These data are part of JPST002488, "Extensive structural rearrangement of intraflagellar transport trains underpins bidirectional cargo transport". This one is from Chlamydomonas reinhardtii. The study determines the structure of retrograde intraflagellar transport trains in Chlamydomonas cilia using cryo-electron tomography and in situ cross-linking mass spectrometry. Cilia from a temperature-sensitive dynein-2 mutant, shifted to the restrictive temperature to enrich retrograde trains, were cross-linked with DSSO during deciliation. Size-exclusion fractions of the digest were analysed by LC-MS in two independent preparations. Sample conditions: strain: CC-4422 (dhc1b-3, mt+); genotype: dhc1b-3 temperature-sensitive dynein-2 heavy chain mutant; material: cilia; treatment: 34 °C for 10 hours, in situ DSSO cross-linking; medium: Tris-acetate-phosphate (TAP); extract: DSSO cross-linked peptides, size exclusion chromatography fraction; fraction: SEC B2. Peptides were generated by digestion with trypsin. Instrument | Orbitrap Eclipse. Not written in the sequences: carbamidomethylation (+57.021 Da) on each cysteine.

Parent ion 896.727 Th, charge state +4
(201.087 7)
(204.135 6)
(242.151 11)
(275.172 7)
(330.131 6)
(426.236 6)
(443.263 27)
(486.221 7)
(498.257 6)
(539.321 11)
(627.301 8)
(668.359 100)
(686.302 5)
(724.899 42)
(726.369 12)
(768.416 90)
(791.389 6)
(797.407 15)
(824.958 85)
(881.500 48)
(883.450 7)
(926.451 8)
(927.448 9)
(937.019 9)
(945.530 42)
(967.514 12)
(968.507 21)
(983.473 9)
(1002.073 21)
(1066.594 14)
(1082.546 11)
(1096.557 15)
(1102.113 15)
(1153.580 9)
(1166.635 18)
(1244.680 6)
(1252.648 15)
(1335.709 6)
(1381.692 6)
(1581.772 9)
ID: GLPSALEEVAEGVEAELQLLSLPRPENPTTPAAGK, confident
Formula: C157H259N41O54
Calculated monoisotopic mass: 3582.8781 Da
Bond coverage: 21 of 34
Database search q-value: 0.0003
Organism: Chlamydomonas reinhardtii
Observed mass: 3582.879 Da
Order not shown by the fragments: G1-A5, V9-A10, P23-R24, P25-T30, P31-A32, G34-K35
Peak identities: 204.14 (y2); 275.17 (y3); 443.26 (y5); 1082.55 (y11); 1335.71 (y13); 724.90 (y14²⁺); 768.42 (y15²⁺); 824.96 (y16²⁺); 881.50 (y17²⁺); 945.53 (y18²⁺); 1002.07 (y19²⁺); 1066.59 (y20²⁺); 1102.11 (y21²⁺); 1166.64 (y22²⁺); 1244.68 (y24²⁺); 426.24 (b5); 539.32 (b6); 668.36 (b7); 797.41 (b8); 967.51 (b10); 1096.56 (b11); 1153.58 (b12); 1252.65 (b13); 1381.69 (b14); 1581.77 (b16); 937.02 (y18-NH3²⁺); 201.09 (internal-AE); 242.15 (internal-LQ); 330.13 (internal-EAE); 498.26 (internal-PSALE); 627.30 (internal-PSALEE)